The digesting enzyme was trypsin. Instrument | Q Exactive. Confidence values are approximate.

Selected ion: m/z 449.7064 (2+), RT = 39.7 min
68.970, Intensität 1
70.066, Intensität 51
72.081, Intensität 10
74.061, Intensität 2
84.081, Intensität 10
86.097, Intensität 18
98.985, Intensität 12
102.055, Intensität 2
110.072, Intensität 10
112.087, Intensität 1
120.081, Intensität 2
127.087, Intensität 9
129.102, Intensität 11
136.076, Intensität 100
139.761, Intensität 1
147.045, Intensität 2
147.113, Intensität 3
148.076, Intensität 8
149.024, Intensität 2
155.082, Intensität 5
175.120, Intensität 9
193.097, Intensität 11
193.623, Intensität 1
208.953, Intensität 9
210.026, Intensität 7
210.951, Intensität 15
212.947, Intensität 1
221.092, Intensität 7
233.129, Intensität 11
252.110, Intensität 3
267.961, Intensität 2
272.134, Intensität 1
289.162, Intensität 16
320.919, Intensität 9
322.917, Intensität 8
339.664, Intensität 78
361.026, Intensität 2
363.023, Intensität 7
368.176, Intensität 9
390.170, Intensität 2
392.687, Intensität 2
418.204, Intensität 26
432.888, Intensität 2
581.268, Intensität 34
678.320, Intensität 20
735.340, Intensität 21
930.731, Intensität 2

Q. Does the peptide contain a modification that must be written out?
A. No modifications to list.

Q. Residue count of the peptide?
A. The peptide has 7 residues.

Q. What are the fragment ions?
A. 175.12 y1 +R | 289.16 y2 +N | 418.20 y3 +E | 581.27 y4 +Y | 678.32 y5 +P | 339.66 y5(2+) | 735.34 y6 +G | 368.18 y6(2+) | 221.09 b2 +YG | 272.13 y2-17 | 193.10 a2 | 127.09 internal-GP-28 | 155.08 internal-GP | 70.07 Imm-P | 102.06 Imm-E | 112.09 Imm-R-17 | 136.08 Imm-Y

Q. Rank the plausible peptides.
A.
1. YGPYENR, probability 0.99